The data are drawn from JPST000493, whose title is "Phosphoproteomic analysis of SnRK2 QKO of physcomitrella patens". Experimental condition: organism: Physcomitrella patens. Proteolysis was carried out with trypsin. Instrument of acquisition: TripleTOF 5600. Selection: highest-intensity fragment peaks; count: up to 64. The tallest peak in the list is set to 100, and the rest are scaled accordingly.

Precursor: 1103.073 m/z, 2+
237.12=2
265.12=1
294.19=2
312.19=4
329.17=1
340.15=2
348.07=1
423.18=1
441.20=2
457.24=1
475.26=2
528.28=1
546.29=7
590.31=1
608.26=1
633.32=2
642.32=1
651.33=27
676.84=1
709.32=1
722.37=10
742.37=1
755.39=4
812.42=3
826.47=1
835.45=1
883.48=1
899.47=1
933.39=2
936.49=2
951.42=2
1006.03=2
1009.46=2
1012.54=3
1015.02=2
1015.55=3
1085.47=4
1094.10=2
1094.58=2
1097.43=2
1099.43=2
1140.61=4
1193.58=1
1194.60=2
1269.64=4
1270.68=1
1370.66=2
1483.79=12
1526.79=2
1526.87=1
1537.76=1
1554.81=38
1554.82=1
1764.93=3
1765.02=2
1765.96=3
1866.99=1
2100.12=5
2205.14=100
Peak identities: {"340.15": "y3", "441.20": "y4", "651.33": "y6", "722.37": "y7", "835.45": "y8", "936.49": "y9", "642.32": "b5", "755.39": "b6", "812.42": "b7", "899.47": "b8", "1012.54": "b9", "1140.61": "b10", "1269.64": "b11", "1370.66": "b12", "1483.79": "b13", "1554.81": "b14", "1764.93": "b16", "1015.02": "b18^2", "2100.12": "b19", "423.18": "y4-H2O", "633.32": "y6-H2O", "676.84": "b12-H2O^2", "1537.76": "b14-NH3", "1006.03": "b18-H2O^2", "1094.58": "parent-NH3^2", "2205.14": "parent", "237.12": "TY-CO internal", "265.12": "TY internal", "312.19": "PIT internal", "546.29": "PITYA internal"}
Sequences that fit:
* RVEEQLGSLQETLAPITYAS, probability 99%
Elemental formula: C96H157N25O34
Backbone bonds with an ion: 14 of 19
Neutral mass: 2204.131 Da